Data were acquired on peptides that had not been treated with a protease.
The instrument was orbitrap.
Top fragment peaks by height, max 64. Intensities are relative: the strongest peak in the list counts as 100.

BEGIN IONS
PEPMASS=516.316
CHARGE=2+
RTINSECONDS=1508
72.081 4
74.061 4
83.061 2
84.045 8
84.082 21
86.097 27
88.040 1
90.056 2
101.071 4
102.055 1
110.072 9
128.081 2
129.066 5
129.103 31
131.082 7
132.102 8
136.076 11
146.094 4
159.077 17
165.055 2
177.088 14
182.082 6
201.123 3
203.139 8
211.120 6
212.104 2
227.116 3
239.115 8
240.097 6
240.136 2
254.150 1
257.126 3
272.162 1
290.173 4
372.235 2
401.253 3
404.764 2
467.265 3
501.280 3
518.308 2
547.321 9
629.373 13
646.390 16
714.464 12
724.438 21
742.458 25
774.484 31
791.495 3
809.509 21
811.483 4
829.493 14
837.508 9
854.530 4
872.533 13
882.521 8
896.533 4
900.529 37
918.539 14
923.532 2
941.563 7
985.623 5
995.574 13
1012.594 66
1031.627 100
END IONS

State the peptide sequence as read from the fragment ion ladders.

Precursor record: m/z 516.316 | charge 2+ | neutral mass 1030.617 Da.

y ladder from the C-terminus, baseline water + proton = 19.018:
y1 132.102: +113.084 = L/I
y2 203.139: +71.037 = A
y3 290.173: +87.034 = S
Between the last y ion and the whole peptide (MH+): 741.45 = an open gap

Here is the b series, read from the N-terminus and starting from a proton (1.007):
b ion 372.235: +371.228 = an open gap
b ion 501.280: +129.045 = E
b ion 629.373: +128.093 = K
b ion 742.458: +113.085 = L/I
b ion 829.493: +87.035 = S
b ion 900.529: +71.036 = A
From the final b ion to the whole peptide (MH+ minus water): 113.09 = L/I

Partial sequence: <371.228>EKLSAL. I and L are not distinguished.

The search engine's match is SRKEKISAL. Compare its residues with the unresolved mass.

371.228 = SRK (calculated 371.228)
Calculated mass 1030.613 Da; observed 1030.617 Da.

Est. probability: 99%
Fragment assignments: {"132.102": "y1", "203.139": "y2", "290.173": "y3", "372.235": "b3", "501.280": "b4", "629.373": "b5", "742.458": "b6", "829.493": "b7", "900.529": "b8", "272.162": "y3-H2O", "227.116": "b2-NH3", "811.483": "b7-H2O", "882.521": "b8-H2O", "714.464": "a6", "872.533": "a8", "1031.627": "parent", "84.045": "imm. E-H2O", "84.082": "imm. K-NH3", "86.097": "imm. L/I", "102.055": "imm. E"}